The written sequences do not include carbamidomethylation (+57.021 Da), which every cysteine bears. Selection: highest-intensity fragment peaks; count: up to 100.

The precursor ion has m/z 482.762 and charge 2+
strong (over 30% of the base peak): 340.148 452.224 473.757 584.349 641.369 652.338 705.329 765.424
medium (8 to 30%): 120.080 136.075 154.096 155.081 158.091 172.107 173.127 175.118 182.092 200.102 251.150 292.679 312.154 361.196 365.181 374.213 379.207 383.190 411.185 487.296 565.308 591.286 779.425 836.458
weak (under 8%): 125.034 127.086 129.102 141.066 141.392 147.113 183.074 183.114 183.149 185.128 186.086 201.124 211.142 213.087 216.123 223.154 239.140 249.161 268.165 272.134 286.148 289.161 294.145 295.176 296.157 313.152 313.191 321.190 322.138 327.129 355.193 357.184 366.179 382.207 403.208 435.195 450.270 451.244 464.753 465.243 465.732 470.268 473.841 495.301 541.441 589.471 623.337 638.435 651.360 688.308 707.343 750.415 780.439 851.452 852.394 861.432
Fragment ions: 136.08 = imm Y, 158.09 = y1-NH3, 172.11 = a2, 175.12 = y1, 182.09 = b2-H2O, 183.07 = b2-NH3, 200.10 = b2, 272.13 = y2-NH3, 289.16 = y2, 295.18 = b3-H2O, 296.16 = b3-NH3, 374.21 = y6-H2O 2+, 382.21 = b4-H2O, 383.19 = b4-NH3, 435.20 = y3-NH3, 452.22 = y3, 473.76 = precursor-H2O 2+, 565.31 = y4, 652.34 = y5, 765.42 = y6, 836.46 = y7
Best candidate: QALSIYNR 99%
PTMs: none | Molecular formula: C42H69N13O13 | Monoisotopic mass: 963.5138 Da | Bond coverage: 7 of 7 | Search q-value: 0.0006 | Protein's organism: Caenorhabditis elegans | Order not fixed by the main ion series: none

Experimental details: The sample comes from Caenorhabditis elegans. Conditions of this sample: material: embryos; treatment: heat stress (26 °C); extract: GFP-Trap immunoprecipitation. Cleavage enzyme: trypsin. Spectra from Orbitrap Exploris 480, fragmentation method HCD.